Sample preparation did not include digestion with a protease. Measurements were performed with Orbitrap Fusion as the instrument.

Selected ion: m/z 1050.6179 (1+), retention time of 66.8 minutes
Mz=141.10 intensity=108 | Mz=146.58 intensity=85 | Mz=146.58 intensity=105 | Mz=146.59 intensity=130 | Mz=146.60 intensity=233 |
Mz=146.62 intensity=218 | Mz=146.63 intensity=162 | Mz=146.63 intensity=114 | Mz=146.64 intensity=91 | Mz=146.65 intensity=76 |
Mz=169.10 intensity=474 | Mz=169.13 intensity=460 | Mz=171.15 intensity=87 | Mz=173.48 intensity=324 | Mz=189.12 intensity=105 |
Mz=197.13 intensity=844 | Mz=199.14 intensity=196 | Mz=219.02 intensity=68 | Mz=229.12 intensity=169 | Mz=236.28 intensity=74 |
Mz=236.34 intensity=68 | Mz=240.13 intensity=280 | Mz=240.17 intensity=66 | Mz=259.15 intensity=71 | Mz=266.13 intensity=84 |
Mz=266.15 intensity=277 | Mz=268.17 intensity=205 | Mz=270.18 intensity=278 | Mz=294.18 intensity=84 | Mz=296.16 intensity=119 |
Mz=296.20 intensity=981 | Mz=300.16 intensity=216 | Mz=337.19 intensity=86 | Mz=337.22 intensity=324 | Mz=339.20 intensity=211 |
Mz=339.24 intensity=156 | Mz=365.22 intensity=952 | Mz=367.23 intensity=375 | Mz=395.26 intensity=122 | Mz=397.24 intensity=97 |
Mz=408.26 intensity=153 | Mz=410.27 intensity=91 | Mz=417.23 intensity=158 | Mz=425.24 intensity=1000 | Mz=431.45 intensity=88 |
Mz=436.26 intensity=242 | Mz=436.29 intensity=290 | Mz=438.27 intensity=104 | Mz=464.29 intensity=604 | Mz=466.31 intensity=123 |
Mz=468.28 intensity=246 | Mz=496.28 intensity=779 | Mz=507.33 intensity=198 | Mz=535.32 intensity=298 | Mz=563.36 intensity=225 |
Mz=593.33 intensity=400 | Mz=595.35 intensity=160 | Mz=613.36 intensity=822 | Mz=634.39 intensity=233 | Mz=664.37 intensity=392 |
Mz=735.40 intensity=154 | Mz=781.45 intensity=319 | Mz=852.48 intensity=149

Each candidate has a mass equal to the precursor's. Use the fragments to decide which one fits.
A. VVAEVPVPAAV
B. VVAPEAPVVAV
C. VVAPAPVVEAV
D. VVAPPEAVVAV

Answer: C (VVAPAPVVEAV).

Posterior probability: 99%
Interpreted peaks: 189.12 y_2 | 417.23 y_4 | 613.36 y_6 | 781.45 y_8 | 852.48 y_9 | 199.14 b_2 | 270.18 b_3 | 367.23 b_4 | 438.27 b_5 | 535.32 b_6 | 634.39 b_7 | 300.16 y_3-H2O | 595.35 y_6-H2O | 171.15 a_2 | 339.24 a_4 | 410.27 a_5 | 507.33 a_6 | 240.13 APA internal | 266.15 PAP internal | 268.17 VAP internal | 296.20 PVV internal | 337.19 APAP internal | 339.20 VAPA internal | 365.22 PAPV internal | 425.24 PVVE internal | 464.29 PAPVV internal | 496.28 PVVEA internal | 593.33 PAPVVE internal